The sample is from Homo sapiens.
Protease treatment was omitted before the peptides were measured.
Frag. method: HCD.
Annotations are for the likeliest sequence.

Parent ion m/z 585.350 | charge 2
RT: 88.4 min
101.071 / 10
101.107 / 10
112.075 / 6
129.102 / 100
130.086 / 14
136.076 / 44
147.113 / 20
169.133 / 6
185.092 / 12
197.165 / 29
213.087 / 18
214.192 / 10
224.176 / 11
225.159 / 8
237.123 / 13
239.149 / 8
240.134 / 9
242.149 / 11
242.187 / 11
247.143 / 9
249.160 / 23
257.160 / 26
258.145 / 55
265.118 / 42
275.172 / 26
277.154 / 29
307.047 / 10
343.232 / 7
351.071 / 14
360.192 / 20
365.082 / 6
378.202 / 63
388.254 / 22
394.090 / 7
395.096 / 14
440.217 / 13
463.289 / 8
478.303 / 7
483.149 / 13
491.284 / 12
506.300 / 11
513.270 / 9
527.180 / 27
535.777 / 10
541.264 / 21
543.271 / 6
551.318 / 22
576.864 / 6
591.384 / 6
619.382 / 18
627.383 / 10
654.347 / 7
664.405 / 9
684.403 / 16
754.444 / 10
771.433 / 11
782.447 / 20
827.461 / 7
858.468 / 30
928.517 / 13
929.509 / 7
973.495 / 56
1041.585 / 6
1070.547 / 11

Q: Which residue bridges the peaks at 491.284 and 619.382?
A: Between the peaks lies a gap of 128.098, matching lysine (K), for which the residue mass is 128.095.

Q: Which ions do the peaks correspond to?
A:
  147.113 y1 +K
  275.172 y2 +Q
  388.254 y3 +L
  551.318 y4 +Y
  491.284 b4
  619.382 b5 +K
  782.447 b6 +Y
  129.102 y1-18
  130.086 y1-17
  257.160 y2-18
  258.145 y2-17
  463.289 a4
  591.384 a5
  754.444 a6
  360.192 internal LTY-18
  378.202 internal LTY
  506.300 internal LTYK
  101.071 Imm-Q
  101.107 Imm-K
  136.076 Imm-Y

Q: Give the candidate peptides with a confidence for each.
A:
* ILTYKYLQK, 99%

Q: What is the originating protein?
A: Mast/stem cell growth factor receptor Kit (KIT, P10721), residues 542 to 550.

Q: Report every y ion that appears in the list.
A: y1, y2, y3 and y4.